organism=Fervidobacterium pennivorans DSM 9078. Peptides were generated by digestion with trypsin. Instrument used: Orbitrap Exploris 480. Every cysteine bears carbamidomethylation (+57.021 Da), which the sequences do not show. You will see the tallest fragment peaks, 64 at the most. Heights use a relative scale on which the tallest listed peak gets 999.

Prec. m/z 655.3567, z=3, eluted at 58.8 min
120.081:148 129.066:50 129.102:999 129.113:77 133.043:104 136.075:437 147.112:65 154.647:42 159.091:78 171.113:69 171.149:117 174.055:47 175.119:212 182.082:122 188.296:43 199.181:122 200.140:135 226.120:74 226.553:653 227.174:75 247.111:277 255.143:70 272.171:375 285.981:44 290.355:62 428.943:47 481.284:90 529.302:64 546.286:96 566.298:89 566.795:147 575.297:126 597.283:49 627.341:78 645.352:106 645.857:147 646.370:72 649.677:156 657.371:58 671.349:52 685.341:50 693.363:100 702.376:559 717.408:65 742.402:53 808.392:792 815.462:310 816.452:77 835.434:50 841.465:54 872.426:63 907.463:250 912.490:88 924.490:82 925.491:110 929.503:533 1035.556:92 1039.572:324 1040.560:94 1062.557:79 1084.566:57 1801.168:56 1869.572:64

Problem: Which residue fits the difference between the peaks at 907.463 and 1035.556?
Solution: For a gap of 128.093, the match is lysine (K), with residue mass 128.095.

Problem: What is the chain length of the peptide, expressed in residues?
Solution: Length: 17 residues.

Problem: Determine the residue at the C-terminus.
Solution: R = arginine.

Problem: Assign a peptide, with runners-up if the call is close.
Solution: RPNIPDDVKNLGVEIER
Estimated confidence: very strong

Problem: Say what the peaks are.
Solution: {"175.12": "y1+", "546.29": "y4+", "645.35": "y5+", "702.38": "y6+", "815.46": "y7+", "929.50": "y8+", "529.30": "y9++", "481.28": "b4+", "693.36": "b6+", "808.39": "b7+", "907.46": "b8+", "1035.56": "b9+", "575.30": "b10++", "627.34": "y5-H2O+", "685.34": "y6-NH3+", "912.49": "y8-NH3+", "1039.57": "y9-H2O+", "1040.56": "y9-NH3+", "566.30": "b10-H2O++", "566.80": "b10-NH3++", "129.11": "a1+", "649.68": "precursor-NH3+++", "171.11": "internal LG"}

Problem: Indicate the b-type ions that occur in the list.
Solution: b4, b6, b7, b8, b9 and b10.

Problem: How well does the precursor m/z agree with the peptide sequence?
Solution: The calculated m/z is 655.3568, so the error is -0.2 ppm.

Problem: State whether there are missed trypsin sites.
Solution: 1, on the C-terminal side of K9.